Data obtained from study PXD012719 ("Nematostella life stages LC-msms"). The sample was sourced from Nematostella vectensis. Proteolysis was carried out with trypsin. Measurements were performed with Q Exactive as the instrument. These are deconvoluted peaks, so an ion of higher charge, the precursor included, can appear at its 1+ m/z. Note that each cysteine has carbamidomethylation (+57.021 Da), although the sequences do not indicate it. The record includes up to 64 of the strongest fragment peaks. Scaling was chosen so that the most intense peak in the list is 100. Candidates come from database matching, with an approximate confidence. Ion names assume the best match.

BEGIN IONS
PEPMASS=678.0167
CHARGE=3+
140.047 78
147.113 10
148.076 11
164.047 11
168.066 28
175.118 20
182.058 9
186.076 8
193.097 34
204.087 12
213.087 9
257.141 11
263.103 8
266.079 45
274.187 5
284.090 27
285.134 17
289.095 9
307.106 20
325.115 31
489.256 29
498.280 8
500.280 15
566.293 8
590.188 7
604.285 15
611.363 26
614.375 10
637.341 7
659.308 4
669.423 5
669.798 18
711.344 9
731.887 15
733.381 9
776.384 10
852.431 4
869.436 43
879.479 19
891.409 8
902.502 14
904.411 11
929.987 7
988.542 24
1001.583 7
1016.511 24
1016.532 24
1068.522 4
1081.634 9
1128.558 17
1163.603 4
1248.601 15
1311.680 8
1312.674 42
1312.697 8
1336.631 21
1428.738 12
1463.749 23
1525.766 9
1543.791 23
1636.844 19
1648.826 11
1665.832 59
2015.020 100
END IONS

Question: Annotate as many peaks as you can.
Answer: [(175.118, "y1"), (193.097, "b3++"), (489.256, "y3"), (498.280, "b4"), (604.285, "y4"), (611.363, "b5"), (711.344, "y11++"), (869.436, "y6"), (879.479, "b8"), (988.542, "a9"), (1016.511, "y7"), (1016.532, "b9"), (1163.603, "b10"), (1428.738, "b12"), (1525.766, "b13-H2O"), (1543.791, "b13")]

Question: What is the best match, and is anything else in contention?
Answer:
1. RNNIIPNGHFHKDWQR	almost certain